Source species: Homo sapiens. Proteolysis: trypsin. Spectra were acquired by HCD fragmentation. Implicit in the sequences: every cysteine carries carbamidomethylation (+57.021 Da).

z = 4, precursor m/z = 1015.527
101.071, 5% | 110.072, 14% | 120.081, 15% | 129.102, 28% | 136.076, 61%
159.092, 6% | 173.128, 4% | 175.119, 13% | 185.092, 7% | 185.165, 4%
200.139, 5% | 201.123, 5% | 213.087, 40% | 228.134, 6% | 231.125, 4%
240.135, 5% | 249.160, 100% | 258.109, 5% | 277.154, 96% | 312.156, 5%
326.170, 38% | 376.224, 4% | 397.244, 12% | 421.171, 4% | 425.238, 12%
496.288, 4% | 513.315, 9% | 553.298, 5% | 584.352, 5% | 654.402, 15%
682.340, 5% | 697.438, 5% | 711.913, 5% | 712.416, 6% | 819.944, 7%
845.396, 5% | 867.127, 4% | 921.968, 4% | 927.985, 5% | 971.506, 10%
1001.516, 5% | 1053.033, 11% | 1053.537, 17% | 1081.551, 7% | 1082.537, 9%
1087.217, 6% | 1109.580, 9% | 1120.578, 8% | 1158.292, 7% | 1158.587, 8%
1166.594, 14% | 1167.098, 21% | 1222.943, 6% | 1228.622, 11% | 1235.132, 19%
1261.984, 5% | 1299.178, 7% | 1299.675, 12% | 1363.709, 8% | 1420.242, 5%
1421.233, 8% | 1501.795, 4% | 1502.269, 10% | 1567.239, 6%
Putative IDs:
#1 YLVPDLVQEYIEKHNLYSSESEDRNAGVILAPLQR (99%)
Modified residues: none | Theoretical neutral mass: 4058.0749 Da | Cleavages seen: 20 of 34 | Organism: Homo sapiens
Ion assignments: immonium Q (101.071); immonium H (110.072); immonium Y (136.076); y1 (175.119); int(PD-CO) (185.092); int(VQ-CO) (200.139); int(PD) (213.087); int(VQ) (228.134); a2 (249.160); int(QE) (258.109); b2 (277.154); int(VPD) (312.156); int(PDL) (326.170); b3 (376.224); int(QEY) (421.171); int(LVPD) (425.238); y4-NH3 (496.288); y4 (513.315); int(PDLVQ) (553.298); y5 (584.352); y12 2+ (654.402); int(PDLVQE) (682.340); y6 (697.438); y13 2+ (711.913); y13 2+ M+1 (712.416); y15 2+ (819.944); y17 2+ (927.985); y18 2+ (971.506); y26 3+ (1001.516); y19 2+ (1053.033); y19 2+ M+1 (1053.537); y28 3+ (1087.217); y20 2+ (1109.580); y21 2+ (1166.594); y21 2+ M+1 (1167.098); y32 3+ (1228.622); y22 2+ (1235.132); y23 2+ (1299.178); y23 2+ M+1 (1299.675); y24 2+ (1363.709); y25 2+ (1420.242); b27-NH3 2+ (1567.239)